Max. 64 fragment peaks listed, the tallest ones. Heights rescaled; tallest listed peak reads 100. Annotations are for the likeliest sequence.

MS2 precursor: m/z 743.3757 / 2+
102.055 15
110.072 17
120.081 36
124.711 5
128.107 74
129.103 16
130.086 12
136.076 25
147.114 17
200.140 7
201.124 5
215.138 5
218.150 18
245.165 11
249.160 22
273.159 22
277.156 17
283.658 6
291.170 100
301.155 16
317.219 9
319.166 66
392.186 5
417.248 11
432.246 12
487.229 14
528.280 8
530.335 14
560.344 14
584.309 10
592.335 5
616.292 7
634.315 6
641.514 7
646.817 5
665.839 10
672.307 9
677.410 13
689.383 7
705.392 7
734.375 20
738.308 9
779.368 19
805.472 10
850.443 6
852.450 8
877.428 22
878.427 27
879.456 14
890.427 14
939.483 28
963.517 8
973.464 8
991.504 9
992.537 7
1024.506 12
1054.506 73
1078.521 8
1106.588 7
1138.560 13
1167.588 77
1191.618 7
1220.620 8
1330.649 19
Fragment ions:
y1	147.114
y2	218.150
y3	317.219
y5	560.344
y6	689.383
y7	852.450
y8	939.483
y10	1167.588
y10 2+	584.309
y11	1330.649
y11 2+	665.839
b2	319.166
b3	432.246
b5	634.315
b8	1054.506
y1-H2O	129.103
y1-NH3	130.086
y2-H2O	200.140
y2-NH3	201.124
b2-H2O	301.155
b5-H2O	616.292
b6-H2O	779.368
a1	128.107
a2	291.170
parent-H2O 2+	734.375
internal YI-CO	249.160
internal YI	277.156
internal YID	392.186
imm. E	102.055
imm. Y	136.076
Call: (ac)-LYIDSYEKDVAK
How sure: 99%
Monoisotopic mass: 1484.7399 Da
Precursor error: -2.0 ppm
Backbone bonds with an ion: 11 of 11
Protein: Phosphoglucomutase-1 (PGM1, P36871)
Location: 516-527
Residues whose order the peaks leave open: none

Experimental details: The sample material stems from Homo sapiens. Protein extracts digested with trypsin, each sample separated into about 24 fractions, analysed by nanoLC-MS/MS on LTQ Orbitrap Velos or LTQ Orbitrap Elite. The proteins were cleaved with trypsin. MS/MS fragmentation: HCD.